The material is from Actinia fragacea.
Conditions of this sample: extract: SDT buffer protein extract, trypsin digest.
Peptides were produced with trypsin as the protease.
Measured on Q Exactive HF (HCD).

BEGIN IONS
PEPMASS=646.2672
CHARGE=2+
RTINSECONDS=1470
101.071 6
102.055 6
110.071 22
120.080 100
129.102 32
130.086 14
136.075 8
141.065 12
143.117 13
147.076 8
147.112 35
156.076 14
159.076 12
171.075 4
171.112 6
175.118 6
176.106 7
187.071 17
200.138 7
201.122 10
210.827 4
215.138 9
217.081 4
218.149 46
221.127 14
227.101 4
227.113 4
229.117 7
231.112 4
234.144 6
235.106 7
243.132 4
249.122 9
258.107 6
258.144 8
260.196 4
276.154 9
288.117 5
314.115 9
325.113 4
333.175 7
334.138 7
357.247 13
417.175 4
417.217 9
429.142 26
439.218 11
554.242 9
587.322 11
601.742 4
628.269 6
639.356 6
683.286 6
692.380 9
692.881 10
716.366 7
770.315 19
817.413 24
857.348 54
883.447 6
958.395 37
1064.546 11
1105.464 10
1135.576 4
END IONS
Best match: ADFTSSEDYEK
Certainty: almost certain, 99%
Molecular formula: C55H78N12O24
Monoisotopic mass: 1290.5252 Da
Mass error: -4.1 ppm
Bond coverage: 9 of 10
From protein: Serine/arginine-rich splicing factor 2 (LOC116296548, A0A6P8I620)
Stretches of unproven order: A1-D2
Matched peaks:
- 102.055: imm(E)
- 120.080: imm(F)
- 129.102: y1-H2O
- 130.086: y1-NH3
- 136.075: imm(Y)
- 147.112: y1
- 159.076: a2
- 187.071: b2
- 217.081: SE internal
- 221.127: FT-CO internal
- 231.112: FT-H2O internal
- 249.122: FT internal
- 258.144: y2-H2O
- 276.154: y2
- 334.138: b3
- 417.175: b4-H2O
- 439.218: y3
- 554.242: y4
- 601.742: y10-H2O++
- 683.286: y5
- 770.315: y6
- 857.348: y7
- 958.395: y8
- 1105.464: y9